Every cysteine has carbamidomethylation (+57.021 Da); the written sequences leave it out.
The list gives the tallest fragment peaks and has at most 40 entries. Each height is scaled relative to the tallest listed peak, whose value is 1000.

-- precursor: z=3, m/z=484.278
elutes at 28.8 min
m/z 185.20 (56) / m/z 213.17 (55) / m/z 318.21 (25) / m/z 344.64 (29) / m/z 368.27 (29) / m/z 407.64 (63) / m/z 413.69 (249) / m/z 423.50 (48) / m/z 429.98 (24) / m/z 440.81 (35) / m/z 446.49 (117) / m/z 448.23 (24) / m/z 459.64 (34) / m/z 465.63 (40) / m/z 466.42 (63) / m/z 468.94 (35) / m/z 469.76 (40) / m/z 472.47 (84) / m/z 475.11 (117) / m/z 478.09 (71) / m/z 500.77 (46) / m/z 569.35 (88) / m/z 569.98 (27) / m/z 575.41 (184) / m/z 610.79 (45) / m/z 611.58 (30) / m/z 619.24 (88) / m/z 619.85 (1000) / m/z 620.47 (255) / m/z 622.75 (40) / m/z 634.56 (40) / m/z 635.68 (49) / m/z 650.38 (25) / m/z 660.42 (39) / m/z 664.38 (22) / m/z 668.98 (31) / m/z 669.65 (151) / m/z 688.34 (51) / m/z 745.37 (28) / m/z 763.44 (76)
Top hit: IVTHAQLLEQHR[Label:13C(6)] [almost certain, 99%]
Modifications: a heavy SILAC label on R12
Molecular formula: C57[13C]6H105N21O18
Theoretical neutral mass: 1449.8148 Da
Bonds covered: 8 of 11
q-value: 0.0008
Organism: Mus musculus
Residues whose order the peaks leave open: A5-Q6, E9-Q10, H11-R12
Assignments: 318.21: y2, 575.41: y4, 688.34: y5, 500.77: y8^2, 569.35: y9^2, 619.85: y10^2, 413.69: y10^3, 669.65: y11^2, 213.17: b2, 650.38: b6, 763.44: b7, 185.20: a2, 446.49: y3 or y11^3

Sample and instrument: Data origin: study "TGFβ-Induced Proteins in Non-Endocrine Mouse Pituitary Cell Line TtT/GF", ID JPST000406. Sample from Mus musculus. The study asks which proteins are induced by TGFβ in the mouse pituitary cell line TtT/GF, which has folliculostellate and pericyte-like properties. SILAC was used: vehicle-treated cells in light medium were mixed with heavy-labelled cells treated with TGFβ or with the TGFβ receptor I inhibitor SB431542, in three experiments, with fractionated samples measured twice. The sample: strain: TtT/GF; material: cultured cells; silac mix: vehicle (light) and TGFβ (heavy); fraction: fraction 16. Peptides were generated by digestion with trypsin. Spectrometer: LTQ Orbitrap. Fragment m/z values are accurate only to about 0.5.